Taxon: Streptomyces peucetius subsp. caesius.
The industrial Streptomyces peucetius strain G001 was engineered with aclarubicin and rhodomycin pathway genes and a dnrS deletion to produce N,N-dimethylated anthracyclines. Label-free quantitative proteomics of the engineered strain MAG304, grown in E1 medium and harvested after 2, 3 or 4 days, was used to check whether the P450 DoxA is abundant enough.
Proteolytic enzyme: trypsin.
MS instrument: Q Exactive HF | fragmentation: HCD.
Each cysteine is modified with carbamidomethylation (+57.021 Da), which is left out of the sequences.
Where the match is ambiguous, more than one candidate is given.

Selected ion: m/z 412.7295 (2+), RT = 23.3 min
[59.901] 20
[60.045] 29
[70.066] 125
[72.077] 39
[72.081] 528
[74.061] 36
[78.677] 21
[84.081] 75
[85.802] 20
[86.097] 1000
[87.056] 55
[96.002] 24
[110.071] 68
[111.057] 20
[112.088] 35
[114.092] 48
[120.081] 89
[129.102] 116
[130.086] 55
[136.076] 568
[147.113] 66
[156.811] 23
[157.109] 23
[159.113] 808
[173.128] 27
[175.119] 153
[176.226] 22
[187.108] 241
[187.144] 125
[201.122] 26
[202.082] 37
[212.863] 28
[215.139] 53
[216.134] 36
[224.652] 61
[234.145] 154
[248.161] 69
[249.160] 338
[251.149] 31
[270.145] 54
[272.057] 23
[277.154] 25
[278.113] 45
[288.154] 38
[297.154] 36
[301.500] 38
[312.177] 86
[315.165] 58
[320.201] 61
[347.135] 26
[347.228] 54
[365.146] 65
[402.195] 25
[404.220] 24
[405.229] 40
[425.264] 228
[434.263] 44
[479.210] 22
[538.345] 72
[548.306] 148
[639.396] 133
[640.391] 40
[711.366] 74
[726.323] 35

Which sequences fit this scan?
{"LYNSLSK": "99%"}

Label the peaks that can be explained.
y1 +K = 147.113, y2 +S = 234.145, y3 +L = 347.228, y4 +S = 434.263, y5 +N = 548.306, y6 +Y = 711.366, b2 +LY = 277.154, y1-H2O = 129.102, y1-NH3 = 130.086, y2-H2O = 216.134, a2 = 249.160, precursor-NH3 2+ = 404.220, SLS-H2O internal = 270.145, SLS internal = 288.154, NSL-H2O internal = 297.154, NSL internal = 315.165, YNS-H2O internal = 347.135, YNS internal = 365.146, NSLS internal = 402.195, immonium S = 60.045, immonium K-NH3 = 84.081, immonium L/I = 86.097, immonium N = 87.056, immonium Y = 136.076

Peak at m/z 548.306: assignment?
m/z 548.306 is labelled y5, which refers to the last 5 residues (NSLSK), charge 1+.